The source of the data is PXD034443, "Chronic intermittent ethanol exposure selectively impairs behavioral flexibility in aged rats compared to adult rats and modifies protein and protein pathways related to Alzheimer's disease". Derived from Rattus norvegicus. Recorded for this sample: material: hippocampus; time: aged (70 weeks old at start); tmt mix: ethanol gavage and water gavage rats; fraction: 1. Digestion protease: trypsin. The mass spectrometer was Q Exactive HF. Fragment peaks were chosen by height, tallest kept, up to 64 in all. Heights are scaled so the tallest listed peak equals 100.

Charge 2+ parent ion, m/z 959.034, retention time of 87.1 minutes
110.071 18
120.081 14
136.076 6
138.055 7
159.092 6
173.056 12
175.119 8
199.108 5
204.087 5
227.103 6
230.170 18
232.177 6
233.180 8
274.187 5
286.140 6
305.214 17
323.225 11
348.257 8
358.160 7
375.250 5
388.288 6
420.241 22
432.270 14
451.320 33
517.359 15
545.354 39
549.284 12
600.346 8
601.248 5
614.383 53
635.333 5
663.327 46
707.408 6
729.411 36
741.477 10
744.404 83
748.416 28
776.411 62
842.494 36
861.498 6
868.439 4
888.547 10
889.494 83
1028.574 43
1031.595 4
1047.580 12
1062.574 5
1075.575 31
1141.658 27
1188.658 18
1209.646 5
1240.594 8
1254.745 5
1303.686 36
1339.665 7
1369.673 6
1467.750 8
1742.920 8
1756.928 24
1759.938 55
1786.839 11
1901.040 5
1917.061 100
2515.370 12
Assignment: [TMTpro]-DENILWLDYK[TMTpro]
Posterior probability: 99%
Intensity explained: 59%
Neutral mass: 1916.053 Da
Termini: one end was not made by the enzyme
Stretches of unproven order: none
Fragment annotation: 1917.06 -> prec, 889.49 -> b_5, 776.41 -> b_4, 614.38 -> y_2, 663.33 -> b_3, 1028.57 -> y_5, 842.49 -> y_4, 1303.69 -> b_8, 729.41 -> y_3, 451.32 -> y_1, 1075.58 -> b_6, 748.42 -> a_4, 1141.66 -> y_6, 420.24 -> b_1, 1188.66 -> b_7, 305.21 -> cleaved tag, 1047.58 -> a_6, 549.28 -> b_2, 136.08 -> imm(Y), 861.50 -> a_5, 159.09 -> imm(W), 635.33 -> a_3, 1254.75 -> y_7